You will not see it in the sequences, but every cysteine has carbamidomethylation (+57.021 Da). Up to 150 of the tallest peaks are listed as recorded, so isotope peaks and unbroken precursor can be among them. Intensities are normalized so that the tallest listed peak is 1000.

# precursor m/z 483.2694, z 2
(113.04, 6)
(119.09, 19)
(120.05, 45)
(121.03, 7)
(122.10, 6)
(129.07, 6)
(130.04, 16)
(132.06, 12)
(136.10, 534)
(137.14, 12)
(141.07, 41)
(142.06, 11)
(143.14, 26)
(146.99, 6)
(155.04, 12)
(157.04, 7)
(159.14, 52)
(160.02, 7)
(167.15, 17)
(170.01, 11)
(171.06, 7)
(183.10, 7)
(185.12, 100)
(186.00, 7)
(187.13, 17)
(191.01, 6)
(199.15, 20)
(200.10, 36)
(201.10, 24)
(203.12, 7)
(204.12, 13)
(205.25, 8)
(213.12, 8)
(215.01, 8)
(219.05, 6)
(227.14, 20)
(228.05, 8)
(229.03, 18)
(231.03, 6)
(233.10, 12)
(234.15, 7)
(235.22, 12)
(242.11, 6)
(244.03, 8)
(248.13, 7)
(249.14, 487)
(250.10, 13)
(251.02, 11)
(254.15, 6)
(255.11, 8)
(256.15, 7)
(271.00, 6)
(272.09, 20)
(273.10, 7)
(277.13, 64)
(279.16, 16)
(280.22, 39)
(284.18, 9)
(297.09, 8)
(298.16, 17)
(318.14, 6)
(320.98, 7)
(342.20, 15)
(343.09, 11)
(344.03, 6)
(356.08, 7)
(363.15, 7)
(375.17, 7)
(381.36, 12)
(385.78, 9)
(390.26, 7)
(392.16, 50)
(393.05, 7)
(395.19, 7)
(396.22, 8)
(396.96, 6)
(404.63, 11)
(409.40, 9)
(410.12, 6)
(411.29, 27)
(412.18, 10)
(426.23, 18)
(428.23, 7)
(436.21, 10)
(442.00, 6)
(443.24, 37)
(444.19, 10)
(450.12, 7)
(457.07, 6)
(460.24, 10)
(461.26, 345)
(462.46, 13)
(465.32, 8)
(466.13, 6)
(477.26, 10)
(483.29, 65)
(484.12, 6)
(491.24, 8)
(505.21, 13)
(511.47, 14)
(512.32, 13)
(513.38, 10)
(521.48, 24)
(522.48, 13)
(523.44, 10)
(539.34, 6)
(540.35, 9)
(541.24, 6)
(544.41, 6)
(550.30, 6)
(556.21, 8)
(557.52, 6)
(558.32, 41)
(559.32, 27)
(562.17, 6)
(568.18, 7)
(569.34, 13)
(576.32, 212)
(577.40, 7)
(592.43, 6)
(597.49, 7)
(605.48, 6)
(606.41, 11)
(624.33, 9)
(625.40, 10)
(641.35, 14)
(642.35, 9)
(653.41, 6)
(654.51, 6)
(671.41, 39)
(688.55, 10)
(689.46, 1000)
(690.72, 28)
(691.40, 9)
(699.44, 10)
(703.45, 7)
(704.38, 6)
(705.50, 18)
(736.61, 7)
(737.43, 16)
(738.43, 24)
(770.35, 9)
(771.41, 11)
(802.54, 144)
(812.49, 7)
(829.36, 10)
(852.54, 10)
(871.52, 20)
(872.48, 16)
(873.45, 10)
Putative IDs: {"YILDYLR[Label:13C(6)15N(4)]": "very high"}
Formula: C40[13C]6H70N6[15N]4O12
Calculated monoisotopic mass: 964.5257 Da
Explained intensity: 54%
Backbone bonds with an ion: 5 of 6
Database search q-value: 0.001
Fragment matches:
| m/z | ion |
|---|---|
| 185.12 | y1 |
| 461.26 | y3 |
| 576.32 | y4 |
| 689.46 | y5 |
| 802.54 | y6 |
| 277.13 | b2 |
| 280.22 | y2-H2O |
| 443.24 | y3-H2O |
| 558.32 | y4-H2O |
| 671.41 | y5-H2O |
| 249.14 | a2 |
| 444.19 | y3-H2O iso1 |
| 577.40 | y4 iso1 |

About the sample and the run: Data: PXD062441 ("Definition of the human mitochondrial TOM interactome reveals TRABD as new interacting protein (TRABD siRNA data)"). Sample source (organism): Homo sapiens. Recorded for this sample: strain: HEK293 Flp-In T-REx; material: whole cell lysate; medium: SILAC DMEM high glucose with 10% dialyzed FBS; time: 72 h after siRNA transfection; silac mix: TRABD siRNA versus non-targeting siRNA. Proteolysis: trypsin. Instrument: Orbitrap Ascend; fragmentation: HCD. MS2 resolution: low (0.5 m/z tolerance).